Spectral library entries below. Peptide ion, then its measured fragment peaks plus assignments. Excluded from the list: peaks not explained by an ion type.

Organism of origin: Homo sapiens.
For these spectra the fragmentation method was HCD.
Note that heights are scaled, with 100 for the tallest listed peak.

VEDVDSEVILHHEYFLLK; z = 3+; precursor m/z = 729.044
187.107 = 19.3 (internal DV-CO)
201.123 = 100.0 (a2)
215.102 = 11.5 (internal DV)
229.118 = 57.7 (b2)
245.077 = 18.2 (internal ED)
260.197 = 18.9 (y2)
332.107 = 6.1 (internal DSE)
344.144 = 66.5 (b3)
373.279 = 10.7 (y3)
431.178 = 15.9 (internal VDSE)
543.790 = 10.2 (y8²⁺)
683.407 = 11.0 (y5)
812.456 = 9.4 (y6)
814.448 = 19.5 (y13²⁺)
824.377 = 12.5 (b14-H2O²⁺)
871.959 = 44.6 (y14²⁺)
921.486 = 15.5 (y15²⁺)
949.511 = 30.2 (y7)
970.488 = 5.6 (y16-NH3²⁺)
979.006 = 76.8 (y16²⁺)
1035.018 = 11.7 (y17-NH3²⁺)
1043.531 = 23.2 (y17²⁺)
1086.574 = 34.8 (y8)
1199.660 = 26.2 (y9)
1312.733 = 13.6 (y10)
1313.736 = 15.7 (y10 M+1)
Estimated confidence: 99%

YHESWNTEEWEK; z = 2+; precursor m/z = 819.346
129.102 = 9.9 (y1-H2O)
130.086 = 8.1 (y1-NH3)
136.075 = 6.7 (immonium Y)
147.112 = 13.6 (y1)
159.091 = 10.4 (immonium W)
249.097 = 2.9 (internal HE-H2O)
258.145 = 8.9 (y2-H2O)
259.092 = 3.4 (internal EE)
267.109 = 8.0 (internal HE)
273.134 = 18.3 (a2)
276.154 = 9.8 (y2)
301.129 = 100.0 (b2)
430.170 = 35.9 (b3)
462.233 = 16.5 (y3)
517.204 = 5.7 (b4)
573.267 = 4.0 (y4-H2O)
591.276 = 7.8 (y4)
720.316 = 4.1 (y5)
729.299 = 5.9 (y11-NH3²⁺)
737.812 = 24.9 (y11²⁺)
738.315 = 25.2 (y11²⁺ M+1)
810.343 = 4.9 (p-H2O²⁺)
810.845 = 6.7 (p-H2O²⁺ M+1)
821.361 = 8.7 (y6)
935.409 = 9.7 (y7)
1121.494 = 9.4 (y8)
1176.457 = 9.2 (b9)
1208.519 = 26.1 (y9)
1319.543 = 8.2 (y10-H2O)
1337.564 = 32.9 (y10)
1362.525 = 3.3 (b10)
Estimated confidence: 99%

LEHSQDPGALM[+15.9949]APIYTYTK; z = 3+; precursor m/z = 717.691
110.071 = 4.3 (immonium H)
129.102 = 13.4 (y1-H2O)
130.086 = 4.0 (y1-NH3)
136.076 = 19.3 (immonium Y)
147.113 = 7.5 (y1)
183.150 = 14.0 (internal PI-CO)
191.085 = 8.6 (internal M[+15.9949]A-CO)
211.145 = 5.3 (internal PI)
219.080 = 4.6 (internal M[+15.9949]A)
226.120 = 4.7 (internal PGA)
248.161 = 3.6 (y2)
261.128 = 7.8 (internal LM[+15.9949])
265.120 = 3.8 (internal YT)
332.166 = 4.2 (internal ALM[+15.9949])
374.210 = 4.7 (internal PIY)
380.195 = 5.6 (b3)
411.225 = 5.5 (y3)
432.695 = 4.0 (b8²⁺)
443.241 = 21.0 (y7²⁺)
459.707 = 4.9 (b9-NH3²⁺)
512.271 = 14.7 (y4)
515.749 = 4.3 (b10-H2O²⁺)
524.758 = 20.6 (b10²⁺)
595.285 = 4.5 (b5)
598.273 = 14.0 (b11²⁺)
638.317 = 4.6 (internal PIYTY)
675.339 = 33.1 (y5)
710.307 = 37.4 (b6)
721.377 = 4.6 (y13²⁺)
721.878 = 5.5 (y13²⁺ M+1)
864.389 = 15.0 (b8)
885.472 = 100.0 (y7)
917.409 = 6.2 (b9-H2O)
935.426 = 85.5 (b9)
956.519 = 55.8 (y8)
1039.553 = 17.8 (y9-CH4SO)
1048.510 = 24.3 (b10)
1103.552 = 27.5 (y9)
Estimated confidence: 99%

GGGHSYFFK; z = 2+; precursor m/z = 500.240
110.072 = 47.0 (immonium H)
120.081 = 100.0 (immonium F)
129.103 = 86.3 (y1-H2O)
130.087 = 68.1 (y1-NH3)
136.076 = 24.3 (immonium Y)
147.113 = 77.7 (y1)
167.093 = 13.6 (internal GH-CO)
172.072 = 7.3 (b3)
195.088 = 10.9 (internal GH)
225.099 = 10.4 (internal HS)
251.103 = 10.6 (internal SY)
276.171 = 9.7 (y2-H2O)
281.137 = 43.1 (a4)
294.182 = 52.4 (y2)
309.132 = 22.9 (b4)
368.166 = 4.0 (a5)
378.153 = 8.3 (b5-H2O)
396.164 = 18.2 (b5)
398.172 = 14.8 (internal SYF)
405.702 = 4.3 (y6-H2O²⁺)
414.706 = 26.4 (y6²⁺)
434.213 = 4.3 (y7-H2O²⁺)
441.251 = 17.0 (y3)
443.217 = 15.9 (y7²⁺)
471.727 = 15.6 (y8²⁺)
491.235 = 16.4 (p-H2O²⁺)
531.234 = 10.1 (a6)
535.230 = 7.7 (internal HSYF)
541.215 = 25.9 (b6-H2O)
559.229 = 28.7 (b6)
604.314 = 17.2 (y4)
678.302 = 29.0 (a7)
688.286 = 30.6 (b7-H2O)
691.347 = 64.8 (y5)
706.296 = 58.1 (b7)
825.370 = 17.5 (a8)
828.407 = 3.9 (y6)
835.360 = 15.9 (b8-H2O)
853.362 = 24.2 (b8)
885.428 = 7.4 (y7)
Estimated confidence: 99%

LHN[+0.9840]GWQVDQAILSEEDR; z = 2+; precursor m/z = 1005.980
159.091 = 5.8 (immonium W)
175.119 = 25.3 (y1)
201.123 = 5.3 (internal LS)
223.155 = 18.1 (a2)
251.149 = 100.0 (b2)
253.092 = 8.4 (internal HN[+0.9840])
290.145 = 10.9 (y2)
348.164 = 4.3 (b3-H2O)
366.176 = 17.1 (b3)
419.186 = 9.8 (y3)
423.197 = 7.9 (b4)
548.233 = 6.1 (y4)
581.278 = 5.3 (a5)
591.265 = 4.4 (b5-H2O)
609.275 = 13.6 (b5)
635.260 = 30.2 (y5)
737.335 = 12.9 (b6)
748.345 = 31.9 (y6)
836.406 = 15.3 (b7)
861.435 = 11.8 (y7)
932.460 = 13.5 (y8)
940.430 = 10.5 (y16-H2O²⁺)
949.436 = 34.3 (y16²⁺)
951.427 = 14.3 (b8)
996.969 = 14.4 (p-H2O²⁺)
997.470 = 33.2 (p-NH3²⁺)
1043.491 = 6.2 (y9-NH3)
1060.525 = 32.9 (y9)
1150.529 = 7.6 (b10)
1175.551 = 34.3 (y10)
1274.620 = 22.9 (y11)
1376.697 = 5.4 (b12)
1385.656 = 4.3 (y12-NH3)
1386.665 = 4.8 (y12-NH3 M+1)
1402.679 = 18.0 (y12)
1588.757 = 9.5 (y13)
1645.785 = 25.0 (y14)
1742.789 = 7.3 (y15-H2O)
1743.785 = 12.8 (y15-NH3)
1760.803 = 70.5 (y15)
Estimated confidence: 99%

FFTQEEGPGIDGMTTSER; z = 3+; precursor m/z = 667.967
155.081 = 12.2 (internal GP)
175.119 = 21.8 (y1)
187.071 = 7.2 (internal EG)
201.123 = 7.7 (internal ID-CO)
203.102 = 3.7 (internal TT)
212.103 = 7.5 (internal GPG)
217.081 = 3.8 (internal SE)
229.118 = 3.8 (internal ID)
230.113 = 13.7 (internal TQ)
267.148 = 24.2 (a2)
295.143 = 18.7 (b2)
383.191 = 13.8 (internal PGID)
391.192 = 19.6 (y3)
440.212 = 10.8 (internal PGIDG)
474.235 = 12.0 (y4-H2O)
492.240 = 40.8 (y4)
575.273 = 8.1 (y5-H2O)
582.270 = 10.8 (y11²⁺)
593.287 = 92.5 (y5)
653.296 = 8.7 (b5)
724.330 = 17.2 (y6)
763.336 = 7.7 (y7-H2O)
764.328 = 4.4 (b6-H2O)
781.348 = 76.5 (y7)
821.347 = 11.2 (b7-H2O)
839.359 = 10.8 (b7)
878.365 = 18.5 (y8-H2O)
896.375 = 100.0 (y8)
975.422 = 12.5 (b9-H2O)
976.412 = 8.8 (b9-NH3)
993.430 = 15.5 (b9)
1066.479 = 9.9 (y10)
Estimated confidence: 99%